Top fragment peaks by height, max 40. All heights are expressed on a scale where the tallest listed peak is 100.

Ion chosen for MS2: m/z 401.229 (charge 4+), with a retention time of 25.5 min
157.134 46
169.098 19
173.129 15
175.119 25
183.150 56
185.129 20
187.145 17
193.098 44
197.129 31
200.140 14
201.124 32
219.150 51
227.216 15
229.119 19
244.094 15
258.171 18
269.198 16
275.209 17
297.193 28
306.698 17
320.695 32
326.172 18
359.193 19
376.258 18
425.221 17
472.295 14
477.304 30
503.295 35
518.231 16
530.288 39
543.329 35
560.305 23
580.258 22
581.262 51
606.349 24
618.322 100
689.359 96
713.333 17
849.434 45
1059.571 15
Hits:
1) FVKPAPIDQETTKK: 99%
Molecular formula: C73H120N18O22 | Calculated monoisotopic mass: 1600.8825 Da | Matched intensity: 34% | Cleavages seen: 8 of 13 | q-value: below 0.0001 | From protein: Serine--tRNA ligase, cytoplasmic (sars1, Q6DRC0) | Protein positions: 470-483 | Order taken from the database: F1-P4, D8-Q9
Assignments: {"219.15": "a2+", "275.21": "y2+", "297.19": "int. KPA", "320.70": "b6++", "326.17": "int. PID", "359.19": "y6-NH3++", "376.26": "y3+", "425.22": "y7++", "472.30": "b4+", "477.30": "y4+", "530.29": "y9++", "543.33": "b5+", "606.35": "y5+", "849.43": "y7+", "1059.57": "y9+"}

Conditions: Sample from Danio rerio. Digestion enzyme: trypsin. Tandem mass spectra were obtained by HCD.